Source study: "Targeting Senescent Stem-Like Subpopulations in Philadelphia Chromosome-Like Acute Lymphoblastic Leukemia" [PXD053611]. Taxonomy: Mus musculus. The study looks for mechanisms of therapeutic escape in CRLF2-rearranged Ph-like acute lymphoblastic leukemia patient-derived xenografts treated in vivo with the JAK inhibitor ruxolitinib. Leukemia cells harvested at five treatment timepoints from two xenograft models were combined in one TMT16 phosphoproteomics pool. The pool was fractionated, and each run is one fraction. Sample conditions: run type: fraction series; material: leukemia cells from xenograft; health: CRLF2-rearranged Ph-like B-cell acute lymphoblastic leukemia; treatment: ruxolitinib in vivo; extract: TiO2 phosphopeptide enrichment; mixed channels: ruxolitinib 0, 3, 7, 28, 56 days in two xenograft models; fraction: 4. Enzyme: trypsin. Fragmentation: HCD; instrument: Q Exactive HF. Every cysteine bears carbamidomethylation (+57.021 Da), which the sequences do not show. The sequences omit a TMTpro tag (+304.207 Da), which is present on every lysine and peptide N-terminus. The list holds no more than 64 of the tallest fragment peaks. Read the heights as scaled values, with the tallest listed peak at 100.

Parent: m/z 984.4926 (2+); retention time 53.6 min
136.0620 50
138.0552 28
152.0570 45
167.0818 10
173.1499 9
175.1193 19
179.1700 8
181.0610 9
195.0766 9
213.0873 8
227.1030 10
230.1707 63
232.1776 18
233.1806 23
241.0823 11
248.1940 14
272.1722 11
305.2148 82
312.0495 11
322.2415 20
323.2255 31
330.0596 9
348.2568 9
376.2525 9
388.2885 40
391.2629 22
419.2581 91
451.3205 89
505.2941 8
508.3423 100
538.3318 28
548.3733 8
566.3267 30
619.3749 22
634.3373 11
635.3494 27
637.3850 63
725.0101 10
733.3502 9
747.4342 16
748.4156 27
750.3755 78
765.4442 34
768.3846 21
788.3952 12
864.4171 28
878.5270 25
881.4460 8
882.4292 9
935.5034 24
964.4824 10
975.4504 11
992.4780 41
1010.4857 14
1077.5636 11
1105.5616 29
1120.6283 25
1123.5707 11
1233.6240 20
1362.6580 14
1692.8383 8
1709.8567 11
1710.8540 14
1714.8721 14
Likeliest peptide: NFS(+79.97)DNQLQEGK (prob. 0.99)
PTMs: phosphorylation on S3
Calculated mass: 1966.9647 Da
Intensity explained: 58%
Cleavages seen: 8 of 10
Neutral mass: 1966.971 Da
Stretches of unproven order: S3-D4, N5-Q6
Explained peaks: 451.3205: y(1); 508.3423: y(2); 637.3850: y(3); 765.4442: y(4); 878.5270: y(5); 1120.6283: y(7); 419.2581: b(1); 566.3267: b(2); 619.3749: y(3)-18; 747.4342: y(4)-18; 748.4156: y(4)-17; 635.3494: b(3)-98; 750.3755: b(4)-98; 864.4171: b(5)-98; 992.4780: b(6)-98; 1105.5616: b(7)-98; 1233.6240: b(8)-98; 1362.6580: b(9)-98; 391.2629: a(1); 538.3318: a(2); 935.5034: parent-98^2; 305.2148: whole tag